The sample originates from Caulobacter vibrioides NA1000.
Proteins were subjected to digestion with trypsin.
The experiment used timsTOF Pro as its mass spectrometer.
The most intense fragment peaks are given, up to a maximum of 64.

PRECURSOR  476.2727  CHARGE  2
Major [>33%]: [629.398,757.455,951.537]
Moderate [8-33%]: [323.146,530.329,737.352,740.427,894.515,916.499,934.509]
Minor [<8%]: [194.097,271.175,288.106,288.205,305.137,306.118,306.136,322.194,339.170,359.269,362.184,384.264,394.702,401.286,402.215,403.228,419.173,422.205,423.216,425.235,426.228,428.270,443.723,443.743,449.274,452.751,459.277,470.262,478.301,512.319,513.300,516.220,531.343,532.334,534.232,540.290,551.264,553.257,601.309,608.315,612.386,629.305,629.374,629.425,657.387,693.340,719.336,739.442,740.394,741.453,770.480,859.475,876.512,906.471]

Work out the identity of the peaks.
288.205 y2 +LR, 401.286 y3 +I, 530.329 y4 +E, 629.398 y5 +V, 757.455 y6 +Q, 894.515 y7 +H, 323.146 b3 +GHQ, 271.175 y2-NH3, 384.264 y3-NH3, 512.319 y4-H2O, 513.300 y4-NH3, 739.442 y6-H2O, 740.427 y6-NH3, 876.512 y7-H2O, 305.137 b3-H2O, 306.118 b3-NH3, 534.232 b5-NH3, 951.537 precursor, 470.262 QVEI internal

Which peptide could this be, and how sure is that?
GHQVEILR
Match probability: 0.99
Runners-up: -

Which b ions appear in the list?
b3.

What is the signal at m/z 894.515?
You are looking at y7 at m/z 894.515, which corresponds to the last 7 residues (HQVEILR), charge 1+.

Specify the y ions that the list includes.
y2, y3, y4, y5, y6 and y7.